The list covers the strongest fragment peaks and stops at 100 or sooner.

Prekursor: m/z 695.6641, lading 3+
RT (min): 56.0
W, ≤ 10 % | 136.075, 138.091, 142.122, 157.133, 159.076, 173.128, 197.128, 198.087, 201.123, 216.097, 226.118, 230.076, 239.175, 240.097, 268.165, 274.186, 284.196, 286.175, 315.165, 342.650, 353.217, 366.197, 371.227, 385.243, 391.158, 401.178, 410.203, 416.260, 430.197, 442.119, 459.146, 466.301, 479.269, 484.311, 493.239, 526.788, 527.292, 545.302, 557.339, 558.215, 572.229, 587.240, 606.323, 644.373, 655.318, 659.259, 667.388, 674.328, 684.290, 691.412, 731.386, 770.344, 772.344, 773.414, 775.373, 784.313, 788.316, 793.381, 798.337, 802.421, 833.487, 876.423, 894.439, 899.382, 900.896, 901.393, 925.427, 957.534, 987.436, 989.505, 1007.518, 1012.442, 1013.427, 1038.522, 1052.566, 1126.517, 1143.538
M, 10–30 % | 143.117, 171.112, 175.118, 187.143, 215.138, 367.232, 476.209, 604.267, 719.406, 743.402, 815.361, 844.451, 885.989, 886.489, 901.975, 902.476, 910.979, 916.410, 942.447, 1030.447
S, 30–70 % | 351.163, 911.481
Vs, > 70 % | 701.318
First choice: VAITVNDNDLNTNPQGT(+27.99)DR, 85%
Modifications: formylation on T17; Elemental formula: C84H137N27O35; Precursor mass error: -3.1 ppm; Intensity explained: 54%; Cleavages seen: 12 of 18; Protein match: Uncharacterized protein (NVIE_016740, A0A060HS03); Position in protein: 849-867; Precursor neutral mass: 2083.970 Da; Order not fixed by the main ion series: V1-A2, N6-D9, G16-D18
What each peak is:
143.117  a2
171.112  b2
173.128  internal-TV-CO
175.118  y1
187.143  internal-IT-CO
197.128  internal-IT-H2O
198.087  internal-NT-H2O
201.123  internal-TV
215.138  internal-IT
216.097  internal-NT
226.118  internal-PQ
230.076  internal-ND
268.165  internal-AIT-H2O
284.196  b3
286.175  internal-AIT
315.165  internal-TVN
342.650  y6-NH3^2+
351.163  y6^2+
367.232  b4-H2O
385.243  b4
401.178  y3-H2O
459.146  internal-NDND
466.301  b5-H2O
476.209  y4
484.311  b5
587.240  y5-NH3
604.267  y5
684.290  y6-NH3
701.318  y6
798.337  y7-NH3
815.361  y7
899.382  y8-NH3
901.393  y16^2+
916.410  y8
925.427  b9-NH3
942.447  b9
1012.442  y9-H2O
1013.427  y9-NH3
1030.447  y9
1126.517  y10-NH3
1143.538  y10

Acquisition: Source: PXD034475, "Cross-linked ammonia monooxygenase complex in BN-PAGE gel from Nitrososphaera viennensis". Taxonomy: Nitrososphaera viennensis EN76. Conditions of this sample: strain: EN76; material: membrane protein complex (ammonia monooxygenase band); treatment: DSSO cross-linking; medium: freshwater medium with ammonium chloride and pyruvate, continuous culture; extract: DDM membrane extract, BN-PAGE band 7. Proteolysis was carried out with trypsin. Spectra were acquired by HCD fragmentation; the instrument was Q Exactive HF.